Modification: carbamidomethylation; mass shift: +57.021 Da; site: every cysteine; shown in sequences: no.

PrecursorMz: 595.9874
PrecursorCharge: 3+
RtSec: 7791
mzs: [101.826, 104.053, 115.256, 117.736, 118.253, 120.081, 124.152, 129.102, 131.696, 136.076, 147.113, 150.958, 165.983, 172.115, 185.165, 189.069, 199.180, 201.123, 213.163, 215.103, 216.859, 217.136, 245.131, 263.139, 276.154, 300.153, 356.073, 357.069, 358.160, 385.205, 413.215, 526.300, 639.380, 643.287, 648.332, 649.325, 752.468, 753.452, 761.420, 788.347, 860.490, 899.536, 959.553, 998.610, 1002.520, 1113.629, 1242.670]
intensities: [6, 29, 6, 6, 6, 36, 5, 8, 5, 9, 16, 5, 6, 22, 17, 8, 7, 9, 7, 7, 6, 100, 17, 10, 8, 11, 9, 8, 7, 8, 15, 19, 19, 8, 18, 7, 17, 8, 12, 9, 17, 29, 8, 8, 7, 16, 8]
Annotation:
ion	m/z
y1 +K	147.113
y2 +E	276.154
y3 +H	413.215
y4 +L	526.300
y5 +L	639.380
y6 +I	752.468
y7 +F	899.536
y8 +V	998.610
y9 +D	1113.629
y10 +E	1242.670
b2 +MI	245.131
b7	788.347
y1-H2O	129.102
a2	217.136
internal DV	215.103
internal IAD	300.153
internal DLE	358.160
Imm-M	104.053
Imm-F	120.081
Best match: MIADLEDVFILLHEK - 99%
Modifications: none
Monoisotopic mass: 1784.9383 Da
Neutral mass: 1784.940 Da

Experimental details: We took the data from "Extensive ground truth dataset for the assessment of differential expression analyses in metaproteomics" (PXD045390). Enzymatic digestion was performed using trypsin. Fragmentation by HCD; spectra measured on Orbitrap Exploris 480.